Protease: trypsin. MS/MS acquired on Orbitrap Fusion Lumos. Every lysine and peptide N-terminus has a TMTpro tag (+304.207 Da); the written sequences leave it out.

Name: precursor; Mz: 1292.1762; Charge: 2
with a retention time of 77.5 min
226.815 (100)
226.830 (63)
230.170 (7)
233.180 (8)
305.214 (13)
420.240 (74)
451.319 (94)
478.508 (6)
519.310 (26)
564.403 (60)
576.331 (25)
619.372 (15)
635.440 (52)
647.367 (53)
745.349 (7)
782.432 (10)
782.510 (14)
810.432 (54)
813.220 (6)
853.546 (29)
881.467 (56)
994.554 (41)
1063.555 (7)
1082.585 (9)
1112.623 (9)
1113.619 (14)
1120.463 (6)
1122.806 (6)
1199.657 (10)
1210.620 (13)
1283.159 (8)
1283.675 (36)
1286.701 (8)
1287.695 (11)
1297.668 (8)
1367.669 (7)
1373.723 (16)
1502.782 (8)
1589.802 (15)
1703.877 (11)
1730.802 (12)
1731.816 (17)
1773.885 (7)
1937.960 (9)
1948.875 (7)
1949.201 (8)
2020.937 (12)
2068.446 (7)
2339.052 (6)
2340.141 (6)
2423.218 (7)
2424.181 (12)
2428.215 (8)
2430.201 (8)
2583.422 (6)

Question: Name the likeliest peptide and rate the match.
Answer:
  DVGAYALSESSSGSDAFALK	confident, 99%

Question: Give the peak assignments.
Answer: 451.319 -> y1, 420.240 -> b1, 564.403 -> y2, 881.467 -> b6, 810.432 -> b5, 647.367 -> b4, 635.440 -> y3, 994.554 -> b7, 1283.675 -> precursor-NH3++, 853.546 -> y5, 519.310 -> b2, 576.331 -> b3, 1731.816 -> b15 M+1, 1373.723 -> y11, 619.372 -> a4, 1589.802 -> y13, 782.510 -> y4, 305.214 -> intact tag, 1210.620 -> b9, 1730.802 -> b15, 1287.695 -> y10 M+1, 782.432 -> a5, 1199.657 -> y9, 1112.623 -> y8, 1283.159 -> precursor-H2O++, 1286.701 -> y10, 1502.782 -> y12, 1297.668 -> b10

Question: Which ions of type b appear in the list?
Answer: b1, b2, b3, b4, b5, b6, b7, b9, b10 and b15.